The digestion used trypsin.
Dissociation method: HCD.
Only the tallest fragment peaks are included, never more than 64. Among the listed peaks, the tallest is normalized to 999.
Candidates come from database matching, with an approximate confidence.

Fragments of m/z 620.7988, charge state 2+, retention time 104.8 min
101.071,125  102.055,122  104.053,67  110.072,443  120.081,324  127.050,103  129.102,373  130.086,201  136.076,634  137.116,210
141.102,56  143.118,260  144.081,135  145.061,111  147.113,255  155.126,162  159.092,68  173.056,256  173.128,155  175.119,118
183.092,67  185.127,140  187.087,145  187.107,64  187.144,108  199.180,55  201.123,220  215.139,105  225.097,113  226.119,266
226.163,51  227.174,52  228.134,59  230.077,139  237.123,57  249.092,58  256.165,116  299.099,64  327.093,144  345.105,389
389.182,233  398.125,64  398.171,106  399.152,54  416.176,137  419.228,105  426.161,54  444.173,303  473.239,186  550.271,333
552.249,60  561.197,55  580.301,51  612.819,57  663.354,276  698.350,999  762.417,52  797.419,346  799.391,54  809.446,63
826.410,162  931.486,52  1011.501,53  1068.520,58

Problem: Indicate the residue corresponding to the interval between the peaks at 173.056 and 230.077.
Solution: The match is glycine (G): gap 57.021, residue mass 57.021.

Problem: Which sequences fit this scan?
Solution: N(+0.98)GGDVVPQYYK 99%

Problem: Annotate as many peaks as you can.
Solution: 147.113 -> y1; 473.239 -> y3; 698.350 -> y5; 797.419 -> y6; 1011.501 -> y8; 173.056 -> b2; 230.077 -> b3; 345.105 -> b4; 444.173 -> b5; 129.102 -> y1-H2O; 130.086 -> y1-NH3; 327.093 -> b4-H2O; 426.161 -> b5-H2O; 145.061 -> a2; 416.176 -> a5; 389.182 -> internal PQY; 101.071 -> immonium Q; 136.076 -> immonium Y

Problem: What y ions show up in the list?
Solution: y1, y3, y5, y6 and y8.

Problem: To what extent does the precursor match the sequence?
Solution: From the calculated m/z, 620.7959, an error of +4.7 ppm follows.